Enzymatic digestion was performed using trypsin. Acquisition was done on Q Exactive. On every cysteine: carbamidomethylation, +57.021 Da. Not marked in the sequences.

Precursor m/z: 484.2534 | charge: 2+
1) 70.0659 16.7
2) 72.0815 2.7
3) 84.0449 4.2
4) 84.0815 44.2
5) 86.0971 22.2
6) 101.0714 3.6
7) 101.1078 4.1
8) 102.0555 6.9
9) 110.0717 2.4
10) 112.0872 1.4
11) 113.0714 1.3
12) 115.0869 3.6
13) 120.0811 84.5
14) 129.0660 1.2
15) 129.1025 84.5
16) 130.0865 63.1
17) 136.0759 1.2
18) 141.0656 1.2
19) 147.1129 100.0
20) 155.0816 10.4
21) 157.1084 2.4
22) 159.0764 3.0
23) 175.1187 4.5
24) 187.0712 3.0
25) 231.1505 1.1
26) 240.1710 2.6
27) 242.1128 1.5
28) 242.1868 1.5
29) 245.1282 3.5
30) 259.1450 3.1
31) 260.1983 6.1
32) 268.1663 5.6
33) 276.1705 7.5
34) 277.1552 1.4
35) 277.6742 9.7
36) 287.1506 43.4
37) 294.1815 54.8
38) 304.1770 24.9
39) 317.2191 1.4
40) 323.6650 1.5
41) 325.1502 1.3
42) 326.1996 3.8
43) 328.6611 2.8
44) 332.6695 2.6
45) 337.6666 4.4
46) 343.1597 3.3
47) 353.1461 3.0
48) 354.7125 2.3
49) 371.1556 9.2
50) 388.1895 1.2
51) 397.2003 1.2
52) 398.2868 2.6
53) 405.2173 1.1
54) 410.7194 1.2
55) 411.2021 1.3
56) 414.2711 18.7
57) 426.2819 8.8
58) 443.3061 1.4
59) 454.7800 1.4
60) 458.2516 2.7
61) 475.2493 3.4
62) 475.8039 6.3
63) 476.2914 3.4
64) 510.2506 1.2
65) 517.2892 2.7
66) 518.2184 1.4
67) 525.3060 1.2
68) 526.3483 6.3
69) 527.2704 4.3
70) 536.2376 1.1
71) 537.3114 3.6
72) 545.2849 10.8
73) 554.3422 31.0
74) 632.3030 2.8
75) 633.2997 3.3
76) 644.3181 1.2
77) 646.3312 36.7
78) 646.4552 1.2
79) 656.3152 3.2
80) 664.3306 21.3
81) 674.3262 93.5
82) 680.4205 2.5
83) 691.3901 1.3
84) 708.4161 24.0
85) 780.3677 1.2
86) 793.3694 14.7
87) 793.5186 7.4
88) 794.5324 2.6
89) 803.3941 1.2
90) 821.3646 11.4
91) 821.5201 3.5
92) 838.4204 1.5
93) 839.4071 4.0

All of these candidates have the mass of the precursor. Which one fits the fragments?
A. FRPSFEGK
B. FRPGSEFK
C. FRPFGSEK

(B)
b and y ions that find a matching peak: 6 for A, 11 for B and 6 for C.

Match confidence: very high
Explained peaks: y1 at 147.1129, y2 at 294.1815, y6 at 664.3306, y6++ at 332.6695, y7++ at 410.7194, b2 at 304.1770, b4 at 458.2516, b5 at 545.2849, b6 at 674.3262, b6++ at 337.6666, b7++ at 411.2021, y1-H2O at 129.1025, y1-NH3 at 130.0865, y2-H2O at 276.1705, y2-NH3 at 277.1552, y3-H2O at 405.2173, y6-H2O++ at 323.6650, b2-NH3 at 287.1506, b5-H2O at 527.2704, b6-H2O at 656.3152, b6-H2O++ at 328.6611, a5 at 517.2892, a6 at 646.3312, precursor-H2O++ at 475.2493, internal PG at 155.0816, internal PGS at 242.1128, internal PGSE at 371.1556, Imm-P at 70.0659, Imm-E-H2O at 84.0449, Imm-K-NH3 at 84.0815, Imm-K at 101.1078, Imm-E at 102.0555, Imm-R-NH3 at 112.0872, Imm-F at 120.0811